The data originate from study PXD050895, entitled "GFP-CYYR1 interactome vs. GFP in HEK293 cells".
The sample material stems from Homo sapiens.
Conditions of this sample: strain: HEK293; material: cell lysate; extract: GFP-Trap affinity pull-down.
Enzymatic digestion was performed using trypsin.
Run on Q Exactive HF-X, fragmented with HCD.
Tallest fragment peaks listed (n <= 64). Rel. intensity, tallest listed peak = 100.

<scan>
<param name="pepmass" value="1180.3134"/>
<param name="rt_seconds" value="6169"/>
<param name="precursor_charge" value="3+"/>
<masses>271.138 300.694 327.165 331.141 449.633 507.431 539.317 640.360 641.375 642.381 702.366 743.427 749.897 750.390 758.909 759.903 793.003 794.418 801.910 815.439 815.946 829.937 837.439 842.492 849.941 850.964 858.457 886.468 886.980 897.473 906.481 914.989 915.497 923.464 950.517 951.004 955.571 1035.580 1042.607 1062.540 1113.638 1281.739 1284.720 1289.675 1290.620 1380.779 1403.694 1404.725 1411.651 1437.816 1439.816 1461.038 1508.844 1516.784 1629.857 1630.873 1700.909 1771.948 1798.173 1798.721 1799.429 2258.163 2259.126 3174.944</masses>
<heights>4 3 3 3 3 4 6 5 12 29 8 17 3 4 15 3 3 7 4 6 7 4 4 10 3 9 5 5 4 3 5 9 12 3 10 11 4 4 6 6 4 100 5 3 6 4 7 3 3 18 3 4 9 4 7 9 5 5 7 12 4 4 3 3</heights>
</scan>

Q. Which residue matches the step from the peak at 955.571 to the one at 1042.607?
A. The peaks are 87.036 apart, matching serine (S) with residue mass 87.032.

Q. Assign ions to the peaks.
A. y(6) at 642.381; y(7) +T at 743.427; y(8) +V at 842.492; y(9) +L at 955.571; y(10) +S at 1042.607; y(11) +A at 1113.638; y(13) +PA at 1281.739; y(13)^2+ at 641.375; y(14) +V at 1380.779; y(15) +G at 1437.816; y(16) +A at 1508.844; b(10) at 1062.540; b(13) +GGL at 1289.675; b(14) +N at 1403.694; b(14)^2+ at 702.366; b(15) +L at 1516.784; b(15)^2+ at 758.909; b(16) +L at 1629.857; b(16)^2+ at 815.439; b(17) +A at 1700.909; b(17)^2+ at 850.964; b(18) +A at 1771.948; b(18)^2+ at 886.468; b(19)^2+ +G at 914.989; b(20)^2+ +A at 950.517; b(24) at 2258.163; b(15)-H2O^2+ at 749.897; b(15)-NH3^2+ at 750.390; b(19)-NH3^2+ at 906.481; internal AAGA at 271.138; internal PAAS at 327.165; internal AGAM at 331.141; internal PAASLV at 539.317; b(16)^2+ isotope at 815.946; b(19)^2+ isotope at 915.497; b(16) isotope at 1630.873

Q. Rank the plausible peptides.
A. LLLADENGHVGGLNLLAAGAMAGVPAASLVTPADVIK - 99%

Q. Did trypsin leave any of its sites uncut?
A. The peptide contains none.

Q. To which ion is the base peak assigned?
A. At m/z 1281.739: y(13), corresponding to the last 13 residues (PAASLVTPADVIK), charge 1+.

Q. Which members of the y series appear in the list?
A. y6, y7, y8, y9, y10, y11, y13, y14, y15 and y16.